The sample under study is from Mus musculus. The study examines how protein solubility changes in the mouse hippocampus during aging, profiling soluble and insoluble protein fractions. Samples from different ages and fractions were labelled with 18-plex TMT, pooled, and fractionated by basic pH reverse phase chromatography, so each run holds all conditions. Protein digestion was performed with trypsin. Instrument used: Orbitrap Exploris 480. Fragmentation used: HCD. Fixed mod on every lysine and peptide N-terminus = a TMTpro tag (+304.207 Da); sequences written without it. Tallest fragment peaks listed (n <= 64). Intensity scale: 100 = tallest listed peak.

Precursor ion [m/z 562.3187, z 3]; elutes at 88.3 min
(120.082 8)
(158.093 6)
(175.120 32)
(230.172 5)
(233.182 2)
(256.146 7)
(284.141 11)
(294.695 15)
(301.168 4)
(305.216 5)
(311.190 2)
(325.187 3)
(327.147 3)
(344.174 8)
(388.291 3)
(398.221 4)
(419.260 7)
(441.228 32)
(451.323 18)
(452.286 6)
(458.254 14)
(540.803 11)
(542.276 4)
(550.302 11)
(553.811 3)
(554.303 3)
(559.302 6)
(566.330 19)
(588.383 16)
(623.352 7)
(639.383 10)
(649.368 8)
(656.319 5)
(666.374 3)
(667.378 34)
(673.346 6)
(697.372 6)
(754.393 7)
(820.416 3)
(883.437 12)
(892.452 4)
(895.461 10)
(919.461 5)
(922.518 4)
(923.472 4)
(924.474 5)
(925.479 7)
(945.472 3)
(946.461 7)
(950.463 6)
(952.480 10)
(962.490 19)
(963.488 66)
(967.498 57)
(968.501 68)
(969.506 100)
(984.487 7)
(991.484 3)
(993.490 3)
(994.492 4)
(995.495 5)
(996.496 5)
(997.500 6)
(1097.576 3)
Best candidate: NMFGETLHK
Confidence in the match: 0.90
PTMs: only the fixed ones
Chemical formula: C63[13C]14H123N15[15N]4O20S
Monoisotopic mass: 1683.9264 Da
Precursor error: +4.7 ppm
Share of listed intensity explained: 15%
Cleavages seen: 8 of 8
Protein: Neurofibromin (Nf1, Q04690)
Residues: 441-449
Precursor neutral mass: 1683.934 Da
Order not shown by the fragments: none
Peak assignments: [(120.082, "immonium F"), (294.695, "y2^2+"), (305.216, "intact tag"), (419.260, "b1"), (451.323, "y1"), (550.302, "b2"), (588.383, "y2"), (697.372, "b3"), (754.393, "b4"), (883.437, "b5"), (984.487, "b6"), (1097.576, "b7")]